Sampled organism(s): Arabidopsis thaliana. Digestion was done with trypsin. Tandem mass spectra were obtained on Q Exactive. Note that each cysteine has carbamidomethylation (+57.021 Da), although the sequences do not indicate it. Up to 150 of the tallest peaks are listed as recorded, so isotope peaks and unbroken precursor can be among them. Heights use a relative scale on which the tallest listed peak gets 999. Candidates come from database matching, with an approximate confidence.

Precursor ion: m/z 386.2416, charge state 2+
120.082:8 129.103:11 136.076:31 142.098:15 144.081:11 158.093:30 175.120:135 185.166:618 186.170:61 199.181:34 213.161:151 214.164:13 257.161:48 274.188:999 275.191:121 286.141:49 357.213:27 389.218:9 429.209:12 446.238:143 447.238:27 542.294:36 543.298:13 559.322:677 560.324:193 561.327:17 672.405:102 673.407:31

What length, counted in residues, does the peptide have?
7 residues in total.

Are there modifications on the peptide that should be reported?
No, none to report.

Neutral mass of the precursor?
M = (m/z − 1.00728) × 2 = 770.469 Da.

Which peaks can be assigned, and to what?
158.093 (y1-NH3); 175.120 (y1); 185.166 (a2); 186.170 (a2 iso1); 213.161 (b2); 214.164 (b2 iso1); 257.161 (y2-NH3); 274.188 (y2); 275.191 (y2 iso1); 286.141 (LGD internal); 389.218 (y3); 429.209 (y4-NH3); 446.238 (y4); 447.238 (y4 iso1); 542.294 (y5-NH3); 543.298 (y5-NH3 iso1); 559.322 (y5); 560.324 (y5 iso1); 561.327 (y5 iso2); 672.405 (y6); 673.407 (y6 iso1)

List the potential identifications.
VILGDVR (prob. 99%)

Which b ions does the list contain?
b2.

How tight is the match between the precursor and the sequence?
Compared with the calculated m/z (386.2398), the error amounts to +4.7 ppm.